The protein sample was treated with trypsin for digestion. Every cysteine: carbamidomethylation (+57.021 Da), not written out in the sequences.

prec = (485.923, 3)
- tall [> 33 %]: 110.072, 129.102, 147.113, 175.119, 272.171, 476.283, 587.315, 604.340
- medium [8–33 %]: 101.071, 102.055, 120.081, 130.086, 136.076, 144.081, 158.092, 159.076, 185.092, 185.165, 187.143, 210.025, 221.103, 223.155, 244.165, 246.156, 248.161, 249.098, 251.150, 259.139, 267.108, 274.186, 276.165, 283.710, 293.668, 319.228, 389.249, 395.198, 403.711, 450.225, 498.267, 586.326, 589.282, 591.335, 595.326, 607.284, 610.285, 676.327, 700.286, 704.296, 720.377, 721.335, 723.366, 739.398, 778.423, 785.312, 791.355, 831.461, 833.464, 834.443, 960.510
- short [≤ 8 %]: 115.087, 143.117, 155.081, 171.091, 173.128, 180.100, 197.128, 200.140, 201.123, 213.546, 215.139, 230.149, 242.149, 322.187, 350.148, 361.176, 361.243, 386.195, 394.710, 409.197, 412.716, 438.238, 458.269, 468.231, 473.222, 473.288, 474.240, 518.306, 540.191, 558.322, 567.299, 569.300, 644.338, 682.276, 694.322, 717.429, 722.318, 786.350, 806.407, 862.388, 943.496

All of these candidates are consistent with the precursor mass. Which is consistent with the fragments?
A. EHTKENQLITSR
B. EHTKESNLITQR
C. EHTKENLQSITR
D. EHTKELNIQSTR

The peptide is EHTKENLQSITR (C). b and y ions matched to peaks: 7 for A, 5 for B, 10 for C and 7 for D.

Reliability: very high
Ions assigned: 175.119 = y1 +R | 276.165 = y2 +T | 389.249 = y3 +I | 476.283 = y4 +S | 604.340 = y5 +Q | 717.429 = y6 +L | 831.461 = y7 +N | 960.510 = y8 +E | 595.326 = y10^2+ +TK | 267.108 = b2 +EH | 158.092 = y1-17 | 259.139 = y2-17 | 458.269 = y4-18 | 586.326 = y5-18 | 587.315 = y5-17 | 293.668 = y5-18^2+ | 943.496 = y8-17 | 249.098 = b2-18 | 350.148 = b3-18 | 607.284 = b5-18 | 721.335 = b6-18 | 722.318 = b6-17 | 102.055 = a1 | 101.071 = Q immonium | 110.072 = H immonium